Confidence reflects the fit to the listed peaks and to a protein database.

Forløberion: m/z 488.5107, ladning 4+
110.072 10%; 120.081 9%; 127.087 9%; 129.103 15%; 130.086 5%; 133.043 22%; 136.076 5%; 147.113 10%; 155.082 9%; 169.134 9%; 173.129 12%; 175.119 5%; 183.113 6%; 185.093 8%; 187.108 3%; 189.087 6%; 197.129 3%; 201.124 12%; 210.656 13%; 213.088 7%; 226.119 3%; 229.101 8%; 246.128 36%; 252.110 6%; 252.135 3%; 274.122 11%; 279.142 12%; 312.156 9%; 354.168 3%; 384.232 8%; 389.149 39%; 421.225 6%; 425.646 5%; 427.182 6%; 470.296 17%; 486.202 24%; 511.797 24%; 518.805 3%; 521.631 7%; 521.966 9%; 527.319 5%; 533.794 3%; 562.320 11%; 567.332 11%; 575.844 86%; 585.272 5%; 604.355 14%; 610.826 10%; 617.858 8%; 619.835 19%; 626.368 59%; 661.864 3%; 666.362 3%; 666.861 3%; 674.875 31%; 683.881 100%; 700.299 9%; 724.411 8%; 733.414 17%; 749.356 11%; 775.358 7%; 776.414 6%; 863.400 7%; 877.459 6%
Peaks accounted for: {"147.113": "y1 +K", "470.296": "y8^2+", "527.319": "y9^2+ +N", "575.844": "y10^2+ +P", "384.232": "y10^3+", "626.368": "y11^2+ +T", "683.881": "y12^2+ +D", "733.414": "y13^2+ +V", "521.631": "y14^3+ +P", "274.122": "b2 +C[+57.0215]L", "389.149": "b3 +D", "486.202": "b4 +P", "585.272": "b5 +V", "700.299": "b6 +D", "129.103": "y1-H2O", "130.086": "y1-NH3", "187.108": "y2-NH3", "518.805": "y9-NH3^2+", "567.332": "y10-NH3^2+", "617.858": "y11-NH3^2+", "674.875": "y12-H2O^2+", "724.411": "y13-H2O^2+", "133.043": "a1", "246.128": "a2", "127.087": "int PG-CO", "155.082": "int PG", "169.134": "int PV-CO", "185.093": "int DP-CO", "197.129": "int PV", "213.088": "int DP", "312.156": "int DPV", "427.182": "int DPVD", "521.966": "y14^3+ iso1"}
Possible peptides:
* C[+57.0215]LDPVDTPNPTRRKPGK | 0.99
Formula: C82H139N27O26S; Monoisotopic mass: 1950.0105 Da; Precursor error: +1.6 ppm; Share of listed intensity explained: 71%; Species: Homo sapiens

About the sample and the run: The biological material was derived from Homo sapiens. The sample: material: stimulated saliva; extract: LysC and trypsin digest; method: nano-LC C18 reversed phase, Q Exactive HF, top12 DDA HCD. Protease for the digest: trypsin. Tandem mass spectra were obtained by HCD.